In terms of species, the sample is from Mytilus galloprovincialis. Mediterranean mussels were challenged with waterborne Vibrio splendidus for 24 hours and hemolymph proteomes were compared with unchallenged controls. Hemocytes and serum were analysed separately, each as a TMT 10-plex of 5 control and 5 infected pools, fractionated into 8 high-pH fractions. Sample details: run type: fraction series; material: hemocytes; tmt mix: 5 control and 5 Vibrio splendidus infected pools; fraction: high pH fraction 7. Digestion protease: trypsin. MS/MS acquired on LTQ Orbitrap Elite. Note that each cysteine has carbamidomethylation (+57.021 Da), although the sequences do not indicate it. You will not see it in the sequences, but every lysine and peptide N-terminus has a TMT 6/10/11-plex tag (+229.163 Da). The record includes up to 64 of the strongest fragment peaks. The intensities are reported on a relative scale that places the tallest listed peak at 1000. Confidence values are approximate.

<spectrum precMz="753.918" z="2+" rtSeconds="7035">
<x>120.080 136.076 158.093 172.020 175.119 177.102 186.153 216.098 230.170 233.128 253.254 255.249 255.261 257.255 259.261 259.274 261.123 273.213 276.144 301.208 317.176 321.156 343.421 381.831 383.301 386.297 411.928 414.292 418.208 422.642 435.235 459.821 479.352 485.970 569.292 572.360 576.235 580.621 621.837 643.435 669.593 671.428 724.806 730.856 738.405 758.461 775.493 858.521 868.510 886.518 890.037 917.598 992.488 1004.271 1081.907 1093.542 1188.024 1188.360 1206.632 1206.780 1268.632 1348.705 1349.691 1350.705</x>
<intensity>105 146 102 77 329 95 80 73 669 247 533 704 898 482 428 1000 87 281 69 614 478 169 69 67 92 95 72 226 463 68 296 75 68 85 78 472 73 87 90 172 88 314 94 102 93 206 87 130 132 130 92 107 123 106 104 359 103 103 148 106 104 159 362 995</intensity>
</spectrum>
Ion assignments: 175.12 = y(1) +R, 435.24 = y(3) +PY, 992.49 = y(8), 1093.54 = y(9) +T, 1206.63 = y(10) +I, 301.21 = b(1) +A, 414.29 = b(2) +I, 572.36 = b(4) +TG, 671.43 = b(5) +V, 758.46 = b(6) +S, 886.52 = b(7) +Q, 158.09 = y(1)-NH3, 321.16 = y(2)-NH3, 418.21 = y(3)-NH3, 868.51 = b(7)-H2O, 273.21 = a(1), 386.30 = a(2), 643.44 = a(5), 858.52 = a(7), 136.08 = Imm-Y, 230.17 = intact tag
Match: AITGVSQWPYR - 0.99
Modifications: only the fixed ones
Explained intensity: 38%
Cleavages seen: 9 of 10
Protein match: T-complex protein 1 subunit gamma (MGAL_10B045518, A0A8B6E7D7)
Protein's organism: Mytilus galloprovincialis
Neutral mass: 1505.821 Da
Order not shown by the fragments: P9-Y10